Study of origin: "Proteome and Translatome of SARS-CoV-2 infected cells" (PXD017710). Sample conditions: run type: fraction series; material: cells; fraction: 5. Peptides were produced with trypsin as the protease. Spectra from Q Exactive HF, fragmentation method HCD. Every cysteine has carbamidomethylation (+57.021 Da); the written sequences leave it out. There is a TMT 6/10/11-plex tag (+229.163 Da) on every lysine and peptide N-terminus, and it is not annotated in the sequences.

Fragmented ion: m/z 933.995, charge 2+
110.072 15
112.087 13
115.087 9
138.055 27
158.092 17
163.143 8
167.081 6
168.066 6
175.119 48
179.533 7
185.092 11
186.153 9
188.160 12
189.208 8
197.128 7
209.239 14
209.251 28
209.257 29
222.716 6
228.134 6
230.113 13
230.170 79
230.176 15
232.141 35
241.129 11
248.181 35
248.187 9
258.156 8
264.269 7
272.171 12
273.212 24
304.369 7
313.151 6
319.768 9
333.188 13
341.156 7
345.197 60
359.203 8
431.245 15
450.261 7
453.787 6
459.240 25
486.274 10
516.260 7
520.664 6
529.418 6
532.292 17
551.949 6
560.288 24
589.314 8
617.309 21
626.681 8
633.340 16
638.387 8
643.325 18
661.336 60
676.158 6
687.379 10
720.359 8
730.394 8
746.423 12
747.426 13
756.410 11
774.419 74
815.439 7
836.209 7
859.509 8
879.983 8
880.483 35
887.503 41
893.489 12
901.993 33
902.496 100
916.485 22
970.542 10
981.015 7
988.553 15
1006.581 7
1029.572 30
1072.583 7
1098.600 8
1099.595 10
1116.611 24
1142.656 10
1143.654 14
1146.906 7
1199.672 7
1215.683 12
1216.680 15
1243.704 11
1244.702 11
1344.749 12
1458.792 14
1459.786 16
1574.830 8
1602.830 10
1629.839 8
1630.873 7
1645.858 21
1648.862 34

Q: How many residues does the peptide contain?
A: Residue count: 14.

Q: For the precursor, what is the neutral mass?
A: Applying (m/z − 1.00728) × 2 yields 1865.975 Da.

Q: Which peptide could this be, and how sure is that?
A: DNTTLLTQVQTTM[Oxidation]R
ID confidence: 0.99
Competing matches: none in contention

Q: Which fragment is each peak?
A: immonium R-NH3 112.087; y1-NH3 158.092; y1 175.119; cleaved tag 230.170; y2-CH4SO 258.156; b1 345.197; y3-CH4SO 359.203; a2 431.245; b2 459.240; a3 532.292; b3 560.288; a4 633.340; b4-H2O 643.325; b4 661.336; y6-CH4SO 687.379; a5 746.423; b5-H2O 756.410; b5 774.419; y7-CH4SO 815.439; a6 859.509; b6 887.503; parent-CH4SO++ 901.993; y8-CH4SO 916.485; b7-H2O 970.542; b7 988.553; y9-CH4SO 1029.572; b8-H2O 1098.600; b8-H2O isotope 1099.595; b8 1116.611; y10-CH4SO 1142.656; b9 1215.683; b9 isotope 1216.680; y11-CH4SO 1243.704; y11-CH4SO isotope 1244.702; y12-CH4SO 1344.749; y13-CH4SO 1458.792; y13-CH4SO isotope 1459.786

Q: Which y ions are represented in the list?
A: y1.

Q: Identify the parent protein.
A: Dynactin subunit 2 (DCTN2, Q13561), residues 366 to 379.